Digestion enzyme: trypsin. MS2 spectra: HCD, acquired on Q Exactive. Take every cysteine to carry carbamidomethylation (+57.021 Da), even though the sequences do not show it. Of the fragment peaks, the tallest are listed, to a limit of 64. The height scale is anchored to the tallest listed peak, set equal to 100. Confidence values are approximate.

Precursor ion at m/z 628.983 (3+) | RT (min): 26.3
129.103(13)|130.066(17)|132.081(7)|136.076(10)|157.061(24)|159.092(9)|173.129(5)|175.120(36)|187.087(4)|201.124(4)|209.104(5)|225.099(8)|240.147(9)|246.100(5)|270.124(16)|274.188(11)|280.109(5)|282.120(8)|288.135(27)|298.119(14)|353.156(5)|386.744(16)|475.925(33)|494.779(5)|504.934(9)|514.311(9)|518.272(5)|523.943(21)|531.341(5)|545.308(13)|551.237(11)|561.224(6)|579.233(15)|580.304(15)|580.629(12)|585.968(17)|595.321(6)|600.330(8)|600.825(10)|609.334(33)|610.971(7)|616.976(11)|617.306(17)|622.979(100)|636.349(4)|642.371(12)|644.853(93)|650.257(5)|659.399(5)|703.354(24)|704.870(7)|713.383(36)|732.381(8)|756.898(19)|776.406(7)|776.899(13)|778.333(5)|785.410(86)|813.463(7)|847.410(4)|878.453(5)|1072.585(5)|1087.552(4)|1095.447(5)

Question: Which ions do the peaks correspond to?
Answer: 622.979 p-H2O(3+), 644.853 y11(2+), 785.410 y14(2+), 175.120 y1, 713.383 y12(2+), 609.334 y10(2+), 288.135 a2, 523.943 y14(3+), 756.898 y13(2+), 585.968 y15(3+), 386.744 y6(2+), 579.233 b5-H2O, 298.119 b2-H2O, 545.308 y9(2+), 776.899 y14-NH3(2+), 642.371 y5-NH3, 600.825 y10-NH3(2+), 514.311 y4-NH3, 159.092 imm. W, 504.934 y13(3+), 282.120 internal-GSH, 225.099 internal-SH, 600.330 y10-H2O(2+), 704.870 y12-NH3(2+), 776.406 y14-H2O(2+), 494.779 y8(2+), 209.104 internal-HA, 1095.447 b10-H2O, 1072.585 y9-NH3, 353.156 internal-GSHA, 531.341 y4, 173.129 internal-SI-CO, 778.333 b7-H2O, 659.399 y5, 878.453 y15(2+), 201.124 internal-SI

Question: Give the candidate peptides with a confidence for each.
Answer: EWGSHAQTSQ[Deamidated]IQSIRR 95%